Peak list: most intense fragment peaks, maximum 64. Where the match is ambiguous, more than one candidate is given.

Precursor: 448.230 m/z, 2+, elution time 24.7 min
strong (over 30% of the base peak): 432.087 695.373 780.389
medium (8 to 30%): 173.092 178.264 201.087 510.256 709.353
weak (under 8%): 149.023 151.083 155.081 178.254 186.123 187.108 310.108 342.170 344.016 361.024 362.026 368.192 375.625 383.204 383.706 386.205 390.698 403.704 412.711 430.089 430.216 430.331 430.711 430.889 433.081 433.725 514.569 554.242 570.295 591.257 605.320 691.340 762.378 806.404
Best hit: AEGKPPEAP [near certain]
Elemental formula: C39H62N10O14
Share of listed intensity explained: 62%
From protein: Methionine--tRNA ligase, cytoplasmic (MARS1, P56192)
Protein positions: 886-894
Species: Homo sapiens
Observed mass: 894.445 Da
Order not fixed by the main ion series: G3-K4, P5-E7
Peak annotations: 695.37 -> y7; 780.39 -> b8; 201.09 -> b2; 510.26 -> y5; 173.09 -> a2; 709.35 -> b7; 390.70 -> b8 2+; 187.11 -> y2; 386.21 -> b4; 762.38 -> b8-H2O; 186.12 -> int GK; 368.19 -> b4-H2O; 412.71 -> y8 2+; 403.70 -> y8-H2O 2+; 806.40 -> y8-H2O; 691.34 -> b7-H2O

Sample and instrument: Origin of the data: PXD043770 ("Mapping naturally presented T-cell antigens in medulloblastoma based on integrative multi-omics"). The sample analysed here came from Homo sapiens. Sample conditions: material: brain tumor tissue; clinical group: medulloblastoma; extract: HLA class I immunoprecipitation (W6/32). The experiment did not involve protease digestion of the sample. Setup: Orbitrap Fusion Lumos, CID.